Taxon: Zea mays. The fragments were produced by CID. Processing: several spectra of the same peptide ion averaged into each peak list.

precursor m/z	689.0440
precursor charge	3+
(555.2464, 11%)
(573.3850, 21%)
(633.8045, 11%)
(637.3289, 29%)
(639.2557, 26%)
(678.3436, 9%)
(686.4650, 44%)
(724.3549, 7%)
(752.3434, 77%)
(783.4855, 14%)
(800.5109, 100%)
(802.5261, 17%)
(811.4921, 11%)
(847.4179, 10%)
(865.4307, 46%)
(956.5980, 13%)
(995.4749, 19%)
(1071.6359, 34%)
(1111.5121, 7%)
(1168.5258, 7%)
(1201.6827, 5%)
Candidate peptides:
* DN(deam)GHTLLLEDGVNLLTVIK 90%
Modifications: deamidation on N2 | Molecular formula: C91H153N23O31 | Theoretical neutral mass: 2064.1103 Da | Matched intensity: 78% | Bonds covered: 8 of 18
Marked peaks:
800.5109  y7
752.3434  b7
865.4307  b8
686.4650  y6
1071.6359  y10
639.2557  b6
573.3850  y5
783.4855  y7-NH3
956.5980  y9
555.2464  b10^2
847.4179  b8-H2O
724.3549  a7